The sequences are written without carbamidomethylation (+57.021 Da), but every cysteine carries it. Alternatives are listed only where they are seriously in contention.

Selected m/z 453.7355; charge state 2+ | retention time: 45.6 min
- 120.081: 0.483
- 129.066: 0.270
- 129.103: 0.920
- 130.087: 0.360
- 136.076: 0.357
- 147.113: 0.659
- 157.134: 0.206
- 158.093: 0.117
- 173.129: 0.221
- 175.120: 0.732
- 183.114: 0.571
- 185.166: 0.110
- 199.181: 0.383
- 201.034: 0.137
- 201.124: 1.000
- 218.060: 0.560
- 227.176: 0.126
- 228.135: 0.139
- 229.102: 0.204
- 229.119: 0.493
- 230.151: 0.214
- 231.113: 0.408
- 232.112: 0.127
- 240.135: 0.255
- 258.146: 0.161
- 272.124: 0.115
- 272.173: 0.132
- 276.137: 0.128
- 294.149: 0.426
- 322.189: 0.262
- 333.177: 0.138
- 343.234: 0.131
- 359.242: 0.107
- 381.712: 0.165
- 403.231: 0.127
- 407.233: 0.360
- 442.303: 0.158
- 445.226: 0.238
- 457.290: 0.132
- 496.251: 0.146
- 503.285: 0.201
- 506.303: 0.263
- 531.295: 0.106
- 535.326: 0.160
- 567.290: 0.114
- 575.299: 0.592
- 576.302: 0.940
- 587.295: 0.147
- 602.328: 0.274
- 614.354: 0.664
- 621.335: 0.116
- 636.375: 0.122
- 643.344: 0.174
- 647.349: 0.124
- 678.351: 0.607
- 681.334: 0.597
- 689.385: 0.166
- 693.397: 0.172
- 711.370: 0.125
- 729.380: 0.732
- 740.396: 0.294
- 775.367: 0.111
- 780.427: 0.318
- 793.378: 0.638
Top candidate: LDGDVLM(+15.99)K
Chance of being right: 99%
Mods: oxidation on M7
Calculated monoisotopic mass: 905.4528 Da
Mass error: +4.0 ppm
Matched intensity: 43%
Bonds covered: 7 of 7
Protein's organism: Homo sapiens
Measured neutral mass: 905.456 Da
Peak annotations: y1-H2O at 129.10, y1-NH3 at 130.09, y1 at 147.11, a2 at 201.12, b2 at 229.12, y2-CH4SO at 230.15, a3 at 258.15, internal-GDV at 272.12, y2-H2O at 276.14, y2 at 294.15, y3-CH4SO at 343.23, y3 at 407.23, y4-CH4SO at 442.30, precursor-NH3²⁺ at 445.23, y4 at 506.30, y6-CH4SO at 614.35, y5 at 621.34, y6 at 678.35, y7-CH4SO at 729.38, y7-H2O at 775.37, y7 at 793.38

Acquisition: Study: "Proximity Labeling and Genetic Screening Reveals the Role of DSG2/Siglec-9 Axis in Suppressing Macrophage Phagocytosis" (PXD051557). Species of origin: Homo sapiens. Experimental condition: strain: A375 melanoma cell line; material: cells; extract: streptavidin enrichment of biotinylated proteins. Protein digestion was performed with trypsin. Instrument: Q Exactive; fragmentation: HCD.